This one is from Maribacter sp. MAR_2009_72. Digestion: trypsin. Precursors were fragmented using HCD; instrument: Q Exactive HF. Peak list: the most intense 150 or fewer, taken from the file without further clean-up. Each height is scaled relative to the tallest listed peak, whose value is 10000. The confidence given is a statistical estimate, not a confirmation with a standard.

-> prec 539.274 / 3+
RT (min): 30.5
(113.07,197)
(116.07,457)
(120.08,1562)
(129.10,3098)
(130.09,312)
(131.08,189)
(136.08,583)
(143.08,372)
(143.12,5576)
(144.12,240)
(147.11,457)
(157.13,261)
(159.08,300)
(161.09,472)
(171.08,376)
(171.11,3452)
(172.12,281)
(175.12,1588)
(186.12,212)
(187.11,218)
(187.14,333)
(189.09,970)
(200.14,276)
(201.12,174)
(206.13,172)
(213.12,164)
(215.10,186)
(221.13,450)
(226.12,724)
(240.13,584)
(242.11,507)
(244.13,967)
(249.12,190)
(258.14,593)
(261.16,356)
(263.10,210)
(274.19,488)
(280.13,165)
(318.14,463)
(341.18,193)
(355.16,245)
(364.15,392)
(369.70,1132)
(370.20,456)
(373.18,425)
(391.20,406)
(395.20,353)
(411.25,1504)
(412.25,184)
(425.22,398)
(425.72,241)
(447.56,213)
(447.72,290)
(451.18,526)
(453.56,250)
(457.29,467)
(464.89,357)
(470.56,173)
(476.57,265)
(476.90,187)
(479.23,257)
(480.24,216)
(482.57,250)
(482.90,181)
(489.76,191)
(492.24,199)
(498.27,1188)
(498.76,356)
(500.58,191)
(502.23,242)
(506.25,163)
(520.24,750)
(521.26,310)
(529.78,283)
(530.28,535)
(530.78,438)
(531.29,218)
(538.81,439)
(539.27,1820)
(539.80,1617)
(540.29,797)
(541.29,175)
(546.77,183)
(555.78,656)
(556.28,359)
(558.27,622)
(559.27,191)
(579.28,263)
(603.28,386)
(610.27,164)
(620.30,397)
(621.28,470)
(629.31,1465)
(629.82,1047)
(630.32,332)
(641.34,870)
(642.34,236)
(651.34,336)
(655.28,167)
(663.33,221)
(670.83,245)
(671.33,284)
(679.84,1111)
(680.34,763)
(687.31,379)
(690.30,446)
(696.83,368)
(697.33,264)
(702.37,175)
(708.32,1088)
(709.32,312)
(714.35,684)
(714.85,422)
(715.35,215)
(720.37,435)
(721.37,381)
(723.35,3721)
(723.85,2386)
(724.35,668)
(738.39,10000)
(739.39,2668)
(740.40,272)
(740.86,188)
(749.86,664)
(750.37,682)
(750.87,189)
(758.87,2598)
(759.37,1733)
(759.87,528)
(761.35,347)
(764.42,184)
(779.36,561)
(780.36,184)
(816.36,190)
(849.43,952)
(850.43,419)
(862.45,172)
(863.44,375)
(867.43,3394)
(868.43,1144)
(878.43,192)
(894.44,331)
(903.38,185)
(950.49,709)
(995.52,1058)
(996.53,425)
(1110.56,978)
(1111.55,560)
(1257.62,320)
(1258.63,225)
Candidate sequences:
- VASTFDKEPTEHVR: very strong, 99%
Molecular formula: C70H110N20O24; Theoretical neutral mass: 1614.8002 Da; Matched intensity: 74%; Bonds covered: 12 of 13; Residues whose order the peaks leave open: T10-E11
Matched peaks:
  120.08 imm. F
  131.08 internal AS-CO
  143.12 a2
  144.12 a2 M+1
  159.08 internal AS
  161.09 internal ST-CO
  171.08 internal ST-H2O
  171.11 b2
  172.12 b2 M+1
  175.12 y1
  189.09 internal ST
  206.13 y3^2+
  221.13 internal TF-CO
  240.13 b3-H2O
  244.13 internal DK
  249.12 internal TF
  258.14 b3
  263.10 internal FD
  274.19 y2
  341.18 b4-H2O
  364.15 internal TFD
  369.70 y6^2+
  370.20 y6^2+ M+1
  391.20 internal FDK
  411.25 y3
  412.25 y3 M+1
  425.22 y7-H2O^2+
  425.72 y7-H2O^2+ M+1
  451.18 internal STFD
  453.56 y11^3+
  479.23 b9-H2O^2+
  482.57 y12^3+
  482.90 y12^3+ M+1
  489.76 y8-NH3^2+
  492.24 internal TFDK
  498.27 y8^2+
  498.76 y8^2+ M+1
  506.25 y13^3+
  520.24 internal FDKE
  539.27 parent^3+
  546.77 y9-H2O^2+
  555.78 y9^2+
  556.28 y9^2+ M+1
  603.28 b6-H2O
  620.30 y10-H2O^2+
  621.28 b6
  629.31 y10^2+
  629.82 y10^2+ M+1
  630.32 y10^2+ M+2
  641.34 y5
  642.34 y5 M+1
  670.83 y11-H2O^2+
  671.33 y11-NH3^2+
  679.84 y11^2+
  680.34 y11^2+ M+1
  714.35 y12-H2O^2+
  714.85 y12-H2O^2+ M+1
  715.35 y12-H2O^2+ M+2
  720.37 y6-H2O
  721.37 y6-H2O M+1
  723.35 y12^2+
  723.85 y12^2+ M+1
  724.35 y12^2+ M+2
  738.39 y6
  739.39 y6 M+1
  740.40 y6 M+2
  749.86 y13-H2O^2+
  750.37 y13-NH3^2+
  750.87 y13-NH3^2+ M+1
  758.87 y13^2+
  759.37 y13^2+ M+1
  759.87 y13^2+ M+2
  849.43 y7-H2O
  850.43 a8
  867.43 y7
  868.43 y7 M+1
  878.43 b8
  995.52 y8
  996.53 y8 M+1
  1110.56 y9
  1111.55 y9 M+1
  1257.62 y10
  1258.63 y10 M+1